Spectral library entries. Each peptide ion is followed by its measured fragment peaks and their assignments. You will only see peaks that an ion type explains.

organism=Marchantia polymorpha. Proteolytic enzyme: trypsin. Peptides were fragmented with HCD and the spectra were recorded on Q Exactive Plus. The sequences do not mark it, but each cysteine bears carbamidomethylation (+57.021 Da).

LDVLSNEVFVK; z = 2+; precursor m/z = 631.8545
102.055 45 Imm-E
120.081 139 Imm-F
129.102 89 y1-H2O
130.086 89 y1-NH3
147.113 226 y1
185.164 202 internal VL-CO
187.107 60 internal DV-CO
201.123 282 a2
213.159 101 internal VL
215.102 56 internal DV
229.118 698 b2
246.181 100 y2
300.191 107 a3
328.186 550 b3
331.123 75 internal SNE
343.161 46 internal NEV
393.249 263 y3
430.193 91 internal SNEV
492.317 122 y4
621.358 59 y5
735.402 186 y6
822.433 999 y7
935.517 679 y8
1034.587 260 y9
1149.612 194 y10
Assignment confidence: 99%

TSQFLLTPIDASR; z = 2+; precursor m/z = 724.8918
101.071 604 Imm-Q
120.081 339 Imm-F
175.119 91 y1
215.139 66 internal LT
216.097 102 internal SQ
233.165 81 internal FL-CO
261.159 112 internal FL
276.132 88 internal QF
299.135 168 b3-H2O
317.145 245 b3
333.188 220 y3
363.166 85 internal SQF
389.218 78 internal QFL
436.219 95 a4
464.214 238 b4
559.287 80 b5-H2O
577.298 108 b5
621.845 112 y11-H2O^2
658.351 857 y6
759.399 948 y7
854.474 69 y8-H2O
872.483 999 y8
985.567 586 y9
1132.635 444 y10
Assignment confidence: 99%

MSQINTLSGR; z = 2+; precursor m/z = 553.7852
101.071 580 Imm-Q
104.053 359 Imm-M
175.119 76 y1
191.085 182 a2
201.069 50 b2-H2O
216.098 220 internal SQ
219.080 88 b2
232.140 86 y2
319.172 232 y3
329.127 235 b3-H2O
329.181 44 internal SQI
347.137 220 b3
432.259 195 y4
435.742 187 y8-H2O^2
533.303 245 y5
629.338 63 y6-H2O
630.319 109 y6-NH3
647.346 999 y6
743.401 61 y7-NH3
760.430 696 y7
871.462 93 y8-NH3
888.488 230 y8
958.495 75 y9-NH3
975.520 319 y9
Assignment confidence: 99%

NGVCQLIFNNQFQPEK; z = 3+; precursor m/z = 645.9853
101.071 116 Imm-Q
120.081 941 Imm-F
129.102 106 y1-H2O
130.086 83 y1-NH3
133.043 63 Imm-C(cam)
147.113 241 y1
172.071 183 b2
199.108 68 internal PE-CO
227.102 153 internal PE
243.109 71 internal NQ
258.145 64 y2-H2O
262.119 140 internal FN
271.140 240 b3
289.095 270 internal CQ
373.207 999 y3
402.179 195 internal CQL
431.172 65 b4
483.258 78 y4-H2O
484.241 157 y4-NH3
501.266 76 y4
542.198 70 b5-NH3
559.227 187 b5
648.334 220 y5
655.286 215 b6-NH3
672.312 319 b6
759.366 80 y6-NH3
768.375 90 b7-NH3
776.391 92 y6
785.396 128 b7
890.436 144 y7
987.457 73 y8-NH3
1004.476 175 y8
1134.526 129 y9-NH3
1151.545 184 y9
Assignment confidence: 99%